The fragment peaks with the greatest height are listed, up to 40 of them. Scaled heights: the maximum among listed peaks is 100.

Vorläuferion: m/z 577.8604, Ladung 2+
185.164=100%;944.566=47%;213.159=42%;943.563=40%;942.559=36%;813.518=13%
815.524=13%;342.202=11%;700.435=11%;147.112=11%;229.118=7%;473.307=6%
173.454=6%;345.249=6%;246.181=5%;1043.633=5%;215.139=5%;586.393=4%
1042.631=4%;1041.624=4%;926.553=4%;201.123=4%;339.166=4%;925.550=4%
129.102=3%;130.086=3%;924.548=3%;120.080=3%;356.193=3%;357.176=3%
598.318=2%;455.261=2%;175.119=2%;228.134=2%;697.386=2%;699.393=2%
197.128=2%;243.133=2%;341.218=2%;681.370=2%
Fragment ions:
147.112,y_1
246.181,y_2
345.249,y_3
473.307,y_4
586.393,y_5
700.435,y_6
813.518,y_7
942.559,y_8
1041.624,y_9
213.159,b_2
342.202,b_3
129.102,y_1-H2O
130.086,y_1-NH3
924.548,y_8-H2O
185.164,a_2
201.123,internal VE-CO
215.139,internal EL-CO
228.134,internal LN
229.118,internal VE
243.133,internal EL
339.166,internal ELN-H2O
341.218,internal LNL
356.193,internal NLQ
357.176,internal ELN
455.261,internal NLQV
943.563,y_8 13C
944.566,y_8 13C2
1042.631,y_9 13C
1043.633,y_9 13C2
First choice: LVELNLQVVK [0.99]
PTMs: none | Cleavages seen: 9 of 9

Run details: Digestion protease: trypsin. Fragment spectra were generated by HCD and measured on Orbitrap Fusion.